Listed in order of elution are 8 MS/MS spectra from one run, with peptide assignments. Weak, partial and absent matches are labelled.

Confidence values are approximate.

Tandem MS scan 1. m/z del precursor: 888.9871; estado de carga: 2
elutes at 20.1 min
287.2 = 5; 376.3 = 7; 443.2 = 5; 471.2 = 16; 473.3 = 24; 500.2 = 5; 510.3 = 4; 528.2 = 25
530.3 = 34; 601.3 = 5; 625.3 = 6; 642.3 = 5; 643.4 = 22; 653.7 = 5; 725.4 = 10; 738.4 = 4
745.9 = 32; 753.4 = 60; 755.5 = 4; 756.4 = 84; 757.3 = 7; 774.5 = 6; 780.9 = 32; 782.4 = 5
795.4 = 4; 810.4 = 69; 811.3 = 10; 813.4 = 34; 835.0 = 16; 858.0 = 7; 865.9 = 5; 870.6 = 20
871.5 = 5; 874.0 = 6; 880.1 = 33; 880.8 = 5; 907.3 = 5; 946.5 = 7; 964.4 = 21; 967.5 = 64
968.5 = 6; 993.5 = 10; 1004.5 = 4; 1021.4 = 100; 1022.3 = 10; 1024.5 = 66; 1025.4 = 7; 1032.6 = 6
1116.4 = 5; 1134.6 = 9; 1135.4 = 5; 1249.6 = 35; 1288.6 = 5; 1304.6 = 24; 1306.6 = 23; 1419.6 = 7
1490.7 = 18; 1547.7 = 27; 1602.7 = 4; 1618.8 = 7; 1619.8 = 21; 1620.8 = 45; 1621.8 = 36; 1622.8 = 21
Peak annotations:
| m/z | ion |
|---|---|
| 287.2 | b1+ |
| 376.3 | y1+ |
| 443.2 | a3+ |
| 471.2 | b3+ |
| 473.3 | y2+ |
| 500.2 | a4+ |
| 510.3 | b4-H2O+ |
| 528.2 | b4+ |
| 530.3 | y3+ |
| 643.4 | y4+ |
| 653.7 | y12++ |
| 725.4 | a6+ |
| 738.4 | y5-H2O+ |
| 745.9 | y14++ |
| 753.4 | b6+ |
| 756.4 | y5+ |
| 757.3 | y5+ isotope |
| 782.4 | a7+ |
| 795.4 | y6-H2O+ |
| 810.4 | b7+ |
| 811.3 | b7+ isotope |
| 813.4 | y6+ |
| 870.6 | y7+ |
| 871.5 | y7+ isotope |
| 880.1 | precursor-H2O++ |
| 907.3 | b8+ |
| 946.5 | b9-H2O+ |
| 964.4 | b9+ |
| 967.5 | y8+ |
| 968.5 | y8+ isotope |
| 993.5 | a10+ |
| 1004.5 | b10-NH3+ |
| 1021.4 | b10+ |
| 1022.3 | b10+ isotope |
| 1024.5 | y9+ |
| 1025.4 | y9+ isotope |
| 1116.4 | b11-H2O+ |
| 1134.6 | b11+ |
| 1135.4 | b11+ isotope |
| 1249.6 | y11+ |
| 1288.6 | y12-H2O+ |
| 1304.6 | b13+ |
| 1306.6 | y12+ |
| 1490.7 | y14+ |
Rank 1: (tmt)-GPSGPQGPGGP(ox)P(ox)GPK(tmt), 90%
PTMs: a TMT 6/10/11-plex tag on the N-terminus, oxidation on P11, oxidation on P12 and a TMT 6/10/11-plex tag on K15
Error: +1.4 ppm
Protein: Collagen alpha-1(I) chain (COL1A1, P02452)

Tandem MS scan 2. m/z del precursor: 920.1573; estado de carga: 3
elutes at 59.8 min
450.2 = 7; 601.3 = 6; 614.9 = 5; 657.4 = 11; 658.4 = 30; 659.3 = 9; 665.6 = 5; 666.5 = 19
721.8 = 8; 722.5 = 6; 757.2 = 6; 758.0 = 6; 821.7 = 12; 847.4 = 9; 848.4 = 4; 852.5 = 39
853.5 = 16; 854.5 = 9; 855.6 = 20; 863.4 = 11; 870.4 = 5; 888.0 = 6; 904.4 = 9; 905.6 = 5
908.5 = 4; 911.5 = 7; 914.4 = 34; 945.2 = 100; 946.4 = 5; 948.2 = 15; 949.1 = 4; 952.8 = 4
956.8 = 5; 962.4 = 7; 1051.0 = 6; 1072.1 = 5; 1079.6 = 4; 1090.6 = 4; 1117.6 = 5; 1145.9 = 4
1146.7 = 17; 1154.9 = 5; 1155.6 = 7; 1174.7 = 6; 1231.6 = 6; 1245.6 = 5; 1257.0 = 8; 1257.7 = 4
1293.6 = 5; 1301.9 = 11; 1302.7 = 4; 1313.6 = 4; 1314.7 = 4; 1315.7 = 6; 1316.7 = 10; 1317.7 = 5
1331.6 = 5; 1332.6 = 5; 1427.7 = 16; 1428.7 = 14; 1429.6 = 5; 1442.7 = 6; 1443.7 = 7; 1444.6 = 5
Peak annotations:
| m/z | ion |
|---|---|
| 450.2 | b2+ |
| 601.3 | y4+ |
| 658.4 | y5+ |
| 659.3 | y5+ isotope |
| 666.5 | y12++ |
| 847.4 | b6+ |
| 848.4 | b6+ isotope |
| 854.5 | y7+ |
| 904.4 | b7+ |
| 905.6 | b7+ isotope |
| 911.5 | y8+ |
| 914.4 | precursor-H2O+++ |
| 948.2 | y20-NH3++ |
| 1051.0 | b21++ |
| 1079.6 | b22++ |
| 1314.7 | y12-NH3+ |
| 1331.6 | y12+ |
| 1332.6 | y12+ isotope |
| 1427.7 | b14+ |
| 1428.7 | b14+ isotope |
| 1442.7 | y14-NH3+ |
Rank 1: (tmt)-GYP(ox)GNIGPVGAAGAP(ox)GP(ox)HGPVGPAGK(tmt), 25% / (tmt)-GYP(ox)GNIGP(ox)VGAAGAP(ox)GPHGPVGPAGK(tmt), 20% / (tmt)-GYP(ox)GNIGPVGAAGAP(ox)GPHGP(ox)VGPAGK(tmt), 20% / something unlisted, 35%

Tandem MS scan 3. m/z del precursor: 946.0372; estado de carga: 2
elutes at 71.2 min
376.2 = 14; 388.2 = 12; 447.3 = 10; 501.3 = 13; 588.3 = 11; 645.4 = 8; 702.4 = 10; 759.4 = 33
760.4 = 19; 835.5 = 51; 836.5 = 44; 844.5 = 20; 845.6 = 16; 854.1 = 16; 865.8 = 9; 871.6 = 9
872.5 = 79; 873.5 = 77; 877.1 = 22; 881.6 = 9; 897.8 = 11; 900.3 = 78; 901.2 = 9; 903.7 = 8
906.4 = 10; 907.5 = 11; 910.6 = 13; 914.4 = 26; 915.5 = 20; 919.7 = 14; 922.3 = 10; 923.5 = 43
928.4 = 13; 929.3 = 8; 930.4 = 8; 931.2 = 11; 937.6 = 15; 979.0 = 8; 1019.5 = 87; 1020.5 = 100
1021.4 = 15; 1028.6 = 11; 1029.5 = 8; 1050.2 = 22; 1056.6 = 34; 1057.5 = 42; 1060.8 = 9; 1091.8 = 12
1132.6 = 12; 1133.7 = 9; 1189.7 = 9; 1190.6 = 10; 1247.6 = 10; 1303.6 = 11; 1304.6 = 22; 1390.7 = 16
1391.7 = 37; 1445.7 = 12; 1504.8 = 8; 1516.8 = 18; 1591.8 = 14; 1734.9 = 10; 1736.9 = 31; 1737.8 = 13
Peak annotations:
| m/z | ion |
|---|---|
| 376.2 | y1+ |
| 388.2 | b2+ |
| 447.3 | y2+ |
| 501.3 | b3+ |
| 588.3 | b4+ |
| 645.4 | b5+ |
| 702.4 | b6+ |
| 759.4 | b7+ |
| 760.4 | b7+ isotope |
| 835.5 | y5+ |
| 844.5 | a8+ |
| 872.5 | b8+ |
| 906.4 | y6+ |
| 1019.5 | y7+ |
| 1028.6 | a10+ |
| 1056.6 | b10+ |
| 1132.6 | y8+ |
| 1133.7 | y8+ isotope |
| 1189.7 | y9+ |
| 1303.6 | y11+ |
| 1390.7 | y12+ |
Rank 1: (tmt)-ASISGGGLP(ox)APYQAK(tmt), 75% / something unlisted, 25%

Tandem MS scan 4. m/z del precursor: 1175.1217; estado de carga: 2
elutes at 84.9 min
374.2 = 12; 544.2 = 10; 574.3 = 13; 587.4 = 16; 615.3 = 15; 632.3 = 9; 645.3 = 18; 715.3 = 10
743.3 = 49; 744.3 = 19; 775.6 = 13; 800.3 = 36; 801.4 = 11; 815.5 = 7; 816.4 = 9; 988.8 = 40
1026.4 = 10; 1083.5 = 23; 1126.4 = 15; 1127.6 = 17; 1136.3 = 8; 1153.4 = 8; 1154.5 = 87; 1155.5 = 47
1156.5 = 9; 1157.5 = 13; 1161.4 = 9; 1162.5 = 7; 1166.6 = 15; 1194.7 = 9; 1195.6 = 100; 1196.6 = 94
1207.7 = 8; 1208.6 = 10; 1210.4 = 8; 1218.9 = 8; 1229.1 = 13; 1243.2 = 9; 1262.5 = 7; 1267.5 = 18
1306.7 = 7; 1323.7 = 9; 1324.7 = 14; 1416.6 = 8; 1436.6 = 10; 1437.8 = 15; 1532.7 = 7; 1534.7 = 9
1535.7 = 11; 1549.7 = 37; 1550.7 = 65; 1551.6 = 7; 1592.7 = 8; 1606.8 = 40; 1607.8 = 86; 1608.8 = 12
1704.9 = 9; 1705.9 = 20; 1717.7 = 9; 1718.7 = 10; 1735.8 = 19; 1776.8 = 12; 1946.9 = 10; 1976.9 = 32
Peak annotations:
| m/z | ion |
|---|---|
| 374.2 | b2+ |
| 544.2 | b4+ |
| 574.3 | y6+ |
| 587.4 | a5+ |
| 615.3 | b5+ |
| 645.3 | y7+ |
| 715.3 | a6+ |
| 743.3 | b6+ |
| 744.3 | b6+ isotope |
| 775.6 | y17++ |
| 800.3 | b7+ |
| 801.4 | b7+ isotope |
| 815.5 | y9+ |
| 988.8 | y22++ |
| 1026.4 | b9+ |
| 1083.5 | b10+ |
| 1154.5 | b11+ |
| 1155.5 | b11+ isotope |
| 1195.6 | y13+ |
| 1196.6 | y13+ isotope |
| 1267.5 | b12+ |
| 1323.7 | y15+ |
| 1324.7 | b13+ |
| 1436.6 | y16+ |
| 1532.7 | y17-NH3+ |
| 1534.7 | b15+ |
| 1549.7 | y17+ |
| 1606.8 | y18+ |
| 1704.9 | b17+ |
| 1717.7 | y19-NH3+ |
| 1718.7 | y19-NH3+ isotope |
Rank 1: (tmt)-GSP(ox)GAQGP(ox)P(ox)GAP(ox)GPLGIAGITGAR, 70% / something unlisted, 30%

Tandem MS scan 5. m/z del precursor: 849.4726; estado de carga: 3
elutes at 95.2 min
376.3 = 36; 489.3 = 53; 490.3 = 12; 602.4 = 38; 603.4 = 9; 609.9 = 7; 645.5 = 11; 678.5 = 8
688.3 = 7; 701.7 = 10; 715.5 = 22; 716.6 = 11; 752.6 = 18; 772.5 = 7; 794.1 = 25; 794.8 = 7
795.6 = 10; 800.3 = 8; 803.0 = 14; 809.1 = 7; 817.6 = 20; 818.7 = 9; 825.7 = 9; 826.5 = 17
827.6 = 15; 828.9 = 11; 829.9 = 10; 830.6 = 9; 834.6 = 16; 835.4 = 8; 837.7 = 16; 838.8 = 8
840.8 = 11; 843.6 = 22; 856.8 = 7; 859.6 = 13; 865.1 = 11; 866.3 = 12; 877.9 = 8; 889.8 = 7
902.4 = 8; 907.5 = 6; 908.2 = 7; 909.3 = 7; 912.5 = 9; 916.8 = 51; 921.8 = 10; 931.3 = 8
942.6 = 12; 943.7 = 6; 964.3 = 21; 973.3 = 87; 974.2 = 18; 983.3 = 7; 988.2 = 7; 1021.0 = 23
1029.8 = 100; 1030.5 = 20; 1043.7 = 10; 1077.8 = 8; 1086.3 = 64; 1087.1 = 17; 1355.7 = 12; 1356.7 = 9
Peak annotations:
| m/z | ion |
|---|---|
| 376.3 | y1+ |
| 489.3 | y2+ |
| 490.3 | y2+ isotope |
| 602.4 | y3+ |
| 603.4 | y3+ isotope |
| 678.5 | y16+++ |
| 688.3 | b13++ |
| 715.5 | y4+ |
| 716.6 | y4+ isotope |
| 752.6 | b14++ |
| 794.1 | b15-H2O++ |
| 803.0 | b15++ |
| 843.6 | y5+ |
| 907.5 | b17-H2O++ |
| 916.8 | b17++ |
| 942.6 | y6+ |
| 943.7 | y6+ isotope |
| 973.3 | b18++ |
| 1029.8 | b19++ |
| 1043.7 | y7+ |
| 1086.3 | b20++ |
Rank 1: MPLATSTDHGHNLQTVQLLIK(tmt), 90%
PTMs: a TMT 6/10/11-plex tag on K21
Error: +2.8 ppm
Protein: Spectrin beta chain, non-erythrocytic 1 (SPTBN1, Q01082)

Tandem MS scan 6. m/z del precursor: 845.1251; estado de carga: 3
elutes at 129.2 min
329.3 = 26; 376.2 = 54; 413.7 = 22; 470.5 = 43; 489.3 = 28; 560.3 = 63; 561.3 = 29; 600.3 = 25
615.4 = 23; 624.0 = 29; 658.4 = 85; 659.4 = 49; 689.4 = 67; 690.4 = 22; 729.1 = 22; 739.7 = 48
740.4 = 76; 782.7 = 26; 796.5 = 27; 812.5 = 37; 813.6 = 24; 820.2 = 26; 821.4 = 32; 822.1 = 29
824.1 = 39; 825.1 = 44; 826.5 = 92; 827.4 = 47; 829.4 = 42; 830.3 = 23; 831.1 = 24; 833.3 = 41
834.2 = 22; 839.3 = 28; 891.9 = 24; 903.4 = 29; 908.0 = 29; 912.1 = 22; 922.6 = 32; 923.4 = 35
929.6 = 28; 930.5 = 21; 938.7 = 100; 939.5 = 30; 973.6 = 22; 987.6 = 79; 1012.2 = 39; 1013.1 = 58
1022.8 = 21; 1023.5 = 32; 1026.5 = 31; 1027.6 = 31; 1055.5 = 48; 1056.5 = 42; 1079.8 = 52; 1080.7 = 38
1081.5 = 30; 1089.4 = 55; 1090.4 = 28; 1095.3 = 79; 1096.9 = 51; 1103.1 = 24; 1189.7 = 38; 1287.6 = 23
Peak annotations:
| m/z | ion |
|---|---|
| 376.2 | y1+ |
| 413.7 | y5++ |
| 489.3 | y2+ |
| 560.3 | y3+ |
| 561.3 | y3+ isotope |
| 600.3 | b4+ |
| 615.4 | b10-H2O++ |
| 689.4 | y4+ |
| 690.4 | y4+ isotope |
| 826.5 | y5+ |
| 827.4 | y5+ isotope |
| 829.4 | b6+ |
| 830.3 | b6+ isotope |
| 922.6 | b15++ |
| 939.5 | y6+ |
| 1022.8 | b17++ |
| 1023.5 | y16++ |
| 1026.5 | y7+ |
| 1089.4 | b8+ |
| 1090.4 | b8+ isotope |
Rank 1: (tmt)-VSALTQMESAC(cam)VSIHEALK(tmt) selected as M+1, 85% / something unlisted, 15%
PTMs: a TMT 6/10/11-plex tag on the N-terminus, carbamidomethylation on C11 and a TMT 6/10/11-plex tag on K19

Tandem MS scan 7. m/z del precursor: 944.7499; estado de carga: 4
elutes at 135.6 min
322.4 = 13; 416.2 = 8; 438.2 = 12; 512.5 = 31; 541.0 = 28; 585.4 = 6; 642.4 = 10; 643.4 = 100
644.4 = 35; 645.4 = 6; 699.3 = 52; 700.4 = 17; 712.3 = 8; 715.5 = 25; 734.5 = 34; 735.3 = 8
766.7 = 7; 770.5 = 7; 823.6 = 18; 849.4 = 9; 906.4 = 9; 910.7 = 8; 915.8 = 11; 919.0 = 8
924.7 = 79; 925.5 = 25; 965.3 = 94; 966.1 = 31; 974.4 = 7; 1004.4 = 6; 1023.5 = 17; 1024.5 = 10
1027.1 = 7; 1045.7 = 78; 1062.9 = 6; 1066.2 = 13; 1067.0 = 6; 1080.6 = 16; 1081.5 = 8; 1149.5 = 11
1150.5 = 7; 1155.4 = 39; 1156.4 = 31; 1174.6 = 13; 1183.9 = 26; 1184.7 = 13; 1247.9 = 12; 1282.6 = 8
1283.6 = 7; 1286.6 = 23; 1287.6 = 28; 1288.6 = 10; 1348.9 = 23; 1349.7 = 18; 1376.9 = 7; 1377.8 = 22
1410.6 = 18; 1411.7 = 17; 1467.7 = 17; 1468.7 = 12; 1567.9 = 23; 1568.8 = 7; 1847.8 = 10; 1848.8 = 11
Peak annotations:
| m/z | ion |
|---|---|
| 322.4 | y4++ |
| 416.2 | b2+ |
| 512.5 | y8++ |
| 541.0 | y9++ |
| 585.4 | b10++ |
| 643.4 | y4+ |
| 644.4 | y4+ isotope |
| 699.3 | b5+ |
| 700.4 | b5+ isotope |
| 734.5 | b13++ |
| 766.7 | y14++ |
| 823.6 | y16++ |
| 910.7 | y7+ |
| 924.7 | b17++ |
| 965.3 | y19++ |
| 1023.5 | y8+ |
| 1024.5 | y8+ isotope |
| 1066.2 | b20++ |
| 1080.6 | y9+ |
| 1081.5 | y9+ isotope |
| 1155.4 | y23++ |
| 1174.6 | y24-H2O++ |
| 1183.9 | y24++ |
| 1247.9 | y25++ |
| 1282.6 | b11+ |
| 1283.6 | b11+ isotope |
| 1348.9 | b27++ |
| 1410.6 | b12+ |
| 1411.7 | b12+ isotope |
| 1467.7 | b13+ |
| 1468.7 | b13+ isotope |
| 1847.8 | b17+ |
| 1848.8 | b17+ isotope |
Rank 1: (tmt)-GEP(ox)GIP(ox)GDQGLQGPP(ox)GIP(ox)GIGGPSGPIGP(ox)PGIP(ox)GPK(tmt), 30% / (tmt)-GEP(ox)GIP(ox)GDQGLQGP(ox)PGIP(ox)GIGGPSGPIGPP(ox)GIP(ox)GPK(tmt), 5% / something unlisted, 65%

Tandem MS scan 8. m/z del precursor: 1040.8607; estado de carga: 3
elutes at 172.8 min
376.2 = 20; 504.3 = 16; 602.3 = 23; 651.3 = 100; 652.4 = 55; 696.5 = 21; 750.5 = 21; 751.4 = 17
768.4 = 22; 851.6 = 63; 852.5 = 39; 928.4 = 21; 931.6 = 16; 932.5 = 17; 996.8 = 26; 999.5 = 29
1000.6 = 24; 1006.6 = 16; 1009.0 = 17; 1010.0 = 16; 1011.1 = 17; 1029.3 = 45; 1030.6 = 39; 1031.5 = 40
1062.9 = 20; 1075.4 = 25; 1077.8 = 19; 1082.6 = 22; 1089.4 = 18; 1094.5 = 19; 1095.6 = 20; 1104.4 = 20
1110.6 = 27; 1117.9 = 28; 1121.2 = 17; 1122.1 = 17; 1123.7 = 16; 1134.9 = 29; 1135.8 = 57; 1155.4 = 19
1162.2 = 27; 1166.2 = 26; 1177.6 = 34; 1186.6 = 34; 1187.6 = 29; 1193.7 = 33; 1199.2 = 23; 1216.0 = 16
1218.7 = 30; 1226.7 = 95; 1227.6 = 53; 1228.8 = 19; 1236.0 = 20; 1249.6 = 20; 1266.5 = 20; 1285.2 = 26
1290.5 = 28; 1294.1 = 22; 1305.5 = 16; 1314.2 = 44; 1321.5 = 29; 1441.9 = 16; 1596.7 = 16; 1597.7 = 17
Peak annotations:
| m/z | ion |
|---|---|
| 376.2 | y1+ |
| 504.3 | y2+ |
| 651.3 | y3+ |
| 652.4 | y3+ isotope |
| 750.5 | y4+ |
| 851.6 | y5+ |
| 852.5 | y5+ isotope |
| 928.4 | b14++ |
| 931.6 | b6+ |
| 1030.6 | b7+ |
| 1094.5 | y7+ |
| 1095.6 | y17++ |
| 1135.8 | b18++ |
| 1193.7 | b8+ |
| 1226.7 | b20-H2O++ |
| 1236.0 | b20++ |
| 1249.6 | y9-NH3+ |
| 1266.5 | y9+ |
Rank 1: (tmt)-ANQQFLVYC(cam)EIDGSGN(deam)GWTVFQK(tmt), 65% / (tmt)-ANQQFLVYC(cam)EIDGSGNGWTVFQK(tmt) selected as M+1, 10% / something unlisted, 25%

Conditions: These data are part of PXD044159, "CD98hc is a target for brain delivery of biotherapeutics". The sample is from Homo sapiens. Digested with trypsin. Instrument: Orbitrap Fusion (fragmentation by CID). Fragments were measured at unit resolution, so match them within 0.5 m/z.